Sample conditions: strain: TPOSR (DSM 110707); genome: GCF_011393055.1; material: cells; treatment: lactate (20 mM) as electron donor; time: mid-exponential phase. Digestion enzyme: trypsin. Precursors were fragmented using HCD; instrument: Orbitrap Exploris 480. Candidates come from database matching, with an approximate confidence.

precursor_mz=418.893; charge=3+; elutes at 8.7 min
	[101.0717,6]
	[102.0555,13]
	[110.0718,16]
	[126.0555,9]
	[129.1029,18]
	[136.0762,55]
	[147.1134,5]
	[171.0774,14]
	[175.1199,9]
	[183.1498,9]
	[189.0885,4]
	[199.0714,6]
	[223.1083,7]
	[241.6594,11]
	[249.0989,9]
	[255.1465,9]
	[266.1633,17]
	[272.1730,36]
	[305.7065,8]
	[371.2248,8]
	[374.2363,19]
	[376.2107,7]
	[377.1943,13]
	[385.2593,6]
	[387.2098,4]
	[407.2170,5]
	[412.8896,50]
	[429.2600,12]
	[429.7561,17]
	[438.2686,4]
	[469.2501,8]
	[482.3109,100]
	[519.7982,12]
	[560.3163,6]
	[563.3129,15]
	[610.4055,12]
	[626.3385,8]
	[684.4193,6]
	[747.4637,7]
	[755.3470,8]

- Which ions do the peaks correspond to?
  175.1199 = y1 +R, 272.1730 = y2 +P, 385.2593 = y3 +I, 482.3109 = y4 +P, 241.6594 = y4^2, 610.4055 = y5 +K, 305.7065 = y5^2, 747.4637 = y6 +H, 374.2363 = y6^2, 438.2686 = y7^2 +Q, 519.7982 = y8^2 +Y, 563.3129 = y9^2 +S, 255.1465 = y2-NH3, 429.7561 = y7-NH3^2, 199.0714 = b2-H2O, 755.3470 = b6-H2O, 102.0555 = a1, 189.0885 = a2, 412.8896 = precursor-H2O^3, 266.1633 = HK internal, 101.0717 = imm(Q), 110.0718 = imm(H), 136.0762 = imm(Y)

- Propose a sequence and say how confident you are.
  ESYQHKPIPR
Probability correct: 0.99

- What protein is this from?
  TldD/PmbA family protein (GFC01_07530, A0A6N7IRB3, Desulfofundulus thermobenzoicus), residues 335 to 344; number of other genes with the same peptide: 1.

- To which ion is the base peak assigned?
  The peak at m/z 482.3109 is assigned to y4, which represents the last 4 residues (PIPR), charge 1+.

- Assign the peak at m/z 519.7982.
  m/z 519.7982 is assigned as y8^2, that is, the last 8 residues (YQHKPIPR), charge 2+.

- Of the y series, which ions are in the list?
  y1, y2, y3, y4, y5, y6, y7, y8 and y9.